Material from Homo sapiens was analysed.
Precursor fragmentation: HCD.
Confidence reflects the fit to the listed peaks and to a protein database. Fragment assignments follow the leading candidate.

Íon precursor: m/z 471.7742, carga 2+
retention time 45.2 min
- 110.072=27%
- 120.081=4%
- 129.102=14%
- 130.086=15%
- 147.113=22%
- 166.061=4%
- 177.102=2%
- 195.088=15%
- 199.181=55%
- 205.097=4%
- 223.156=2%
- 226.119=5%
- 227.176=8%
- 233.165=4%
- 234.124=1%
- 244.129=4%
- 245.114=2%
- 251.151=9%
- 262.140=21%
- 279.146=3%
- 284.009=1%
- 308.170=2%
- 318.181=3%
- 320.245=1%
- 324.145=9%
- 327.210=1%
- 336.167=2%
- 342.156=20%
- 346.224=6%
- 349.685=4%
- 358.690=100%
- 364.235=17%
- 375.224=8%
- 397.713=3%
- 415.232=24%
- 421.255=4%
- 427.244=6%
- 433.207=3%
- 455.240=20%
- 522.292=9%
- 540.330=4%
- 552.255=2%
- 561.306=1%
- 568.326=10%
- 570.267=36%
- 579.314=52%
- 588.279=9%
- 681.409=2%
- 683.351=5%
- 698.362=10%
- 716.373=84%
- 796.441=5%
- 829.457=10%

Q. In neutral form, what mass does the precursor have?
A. 941.534 Da, found by subtracting 1.00728 from the m/z and multiplying the difference by 2.

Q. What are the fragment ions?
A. 147.113 is y1 +K, 262.140 is y2 +D, 375.224 is y3 +I, 522.292 is y4 +F, 579.314 is y5 +G, 716.373 is y6 +H, 358.690 is y6²⁺, 829.457 is y7 +I, 415.232 is y7²⁺, 227.176 is b2 +II, 364.235 is b3 +H, 421.255 is b4 +G, 568.326 is b5 +F, 681.409 is b6 +I, 796.441 is b7 +D, 129.102 is y1-H2O, 130.086 is y1-NH3, 244.129 is y2-H2O, 245.114 is y2-NH3, 561.306 is y5-H2O, 698.362 is y6-H2O, 349.685 is y6-H2O²⁺, 346.224 is b3-H2O, 199.181 is a2, 540.330 is a5, 177.102 is int GF-CO, 195.088 is int HG, 205.097 is int GF, 223.156 is int IH-CO, 251.151 is int IH, 308.170 is int IHG, 318.181 is int GFI, 342.156 is int HGF, 433.207 is int GFID, 455.240 is int IHGF, 110.072 is H immonium, 120.081 is F immonium

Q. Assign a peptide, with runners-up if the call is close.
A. IIHGFIDK - highly likely, 95%

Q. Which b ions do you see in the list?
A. b2, b3, b4, b5, b6 and b7.